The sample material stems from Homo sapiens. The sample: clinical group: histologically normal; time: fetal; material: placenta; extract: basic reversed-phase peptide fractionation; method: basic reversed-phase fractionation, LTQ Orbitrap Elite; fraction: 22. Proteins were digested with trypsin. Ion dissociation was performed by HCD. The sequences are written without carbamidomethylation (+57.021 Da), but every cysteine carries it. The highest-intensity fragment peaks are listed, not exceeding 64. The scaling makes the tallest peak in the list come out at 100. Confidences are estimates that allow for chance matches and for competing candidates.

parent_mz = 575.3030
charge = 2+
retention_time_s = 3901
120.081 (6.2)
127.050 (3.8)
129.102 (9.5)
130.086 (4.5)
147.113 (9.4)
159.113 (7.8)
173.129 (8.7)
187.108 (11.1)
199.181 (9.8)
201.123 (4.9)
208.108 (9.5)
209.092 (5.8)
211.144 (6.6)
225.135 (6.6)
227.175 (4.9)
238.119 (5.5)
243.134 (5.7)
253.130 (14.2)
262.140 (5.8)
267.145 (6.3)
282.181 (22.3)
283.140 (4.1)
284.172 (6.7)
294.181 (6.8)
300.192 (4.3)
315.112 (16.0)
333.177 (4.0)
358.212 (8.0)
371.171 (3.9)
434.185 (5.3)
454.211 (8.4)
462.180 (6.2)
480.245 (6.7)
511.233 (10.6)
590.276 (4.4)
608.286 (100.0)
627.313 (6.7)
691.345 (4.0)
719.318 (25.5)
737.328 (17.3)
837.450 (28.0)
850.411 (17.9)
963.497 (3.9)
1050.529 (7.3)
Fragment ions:
y1	147.113
y2	294.181
y3	454.211
y4	511.233
y5	608.286
y6	737.328
y7	850.411
y8	963.497
y9	1050.529
b2	187.108
b3	300.192
y1-H2O	129.102
y1-NH3	130.086
b3-H2O	282.181
a2	159.113
internal SI-CO	173.129
internal II-CO	199.181
internal SI	201.123
internal II	227.175
internal IQ(deam)	243.134
internal PGC	315.112
internal PGCF	462.180
Imm-F	120.081
Top candidate: VSIIQ(deam)PGCFK (confidence 99%)
Modified residues: deamidation on Q5 | Molecular formula: C52H84N12O15S | Error: +1.3 ppm | Bond coverage: 9 of 9 | Protein's organism: Homo sapiens | Observed mass: 1148.591 Da | Stretches of unproven order: none